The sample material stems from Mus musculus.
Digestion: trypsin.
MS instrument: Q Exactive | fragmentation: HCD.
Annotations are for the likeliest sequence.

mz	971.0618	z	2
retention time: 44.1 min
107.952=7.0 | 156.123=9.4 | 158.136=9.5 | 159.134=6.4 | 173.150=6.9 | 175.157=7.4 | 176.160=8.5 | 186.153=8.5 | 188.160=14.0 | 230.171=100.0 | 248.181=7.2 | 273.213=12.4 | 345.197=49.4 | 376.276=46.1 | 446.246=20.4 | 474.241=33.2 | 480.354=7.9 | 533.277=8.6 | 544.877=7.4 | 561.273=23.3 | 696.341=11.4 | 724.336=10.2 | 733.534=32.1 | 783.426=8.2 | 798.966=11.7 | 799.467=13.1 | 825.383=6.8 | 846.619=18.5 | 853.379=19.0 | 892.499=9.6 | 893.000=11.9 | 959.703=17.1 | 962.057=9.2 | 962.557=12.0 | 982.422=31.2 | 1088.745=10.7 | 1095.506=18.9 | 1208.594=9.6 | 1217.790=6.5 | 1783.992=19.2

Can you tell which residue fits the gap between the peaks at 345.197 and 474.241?
Gap 129.044: glutamate (E), residue mass 129.043.

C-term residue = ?
Lysine, K.

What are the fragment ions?
y1 +K[+229.1629]: 376.276
y2 +K[+229.1629]: 733.534
y3 +L: 846.619
y4 +L: 959.703
y5 +E: 1088.745
y5²⁺: 544.877
y6 +E: 1217.790
y9²⁺ +ESY: 798.966
b1 +[+229.1629]-D: 345.197
b2 +E: 474.241
b3 +S: 561.273
b4 +Y: 724.336
b5 +E: 853.379
b6 +E: 982.422
b7 +L: 1095.506
b8 +L: 1208.594
b9²⁺ +K[+229.1629]: 783.426
a2: 446.246
a3: 533.277
a4: 696.341
a5: 825.383
precursor-H2O²⁺: 962.057
precursor-NH3²⁺: 962.557
tag ion: 230.171
y9²⁺ iso1: 799.467

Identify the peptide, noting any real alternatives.
[+229.1629]-DESYEELLK[+229.1629]K[+229.1629]
Posterior probability: 99%

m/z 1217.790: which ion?
m/z 1217.790 = y6; the last 6 residues (EELLKK), charge 1+.

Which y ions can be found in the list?
y1, y2, y3, y4, y5, y6 and y9.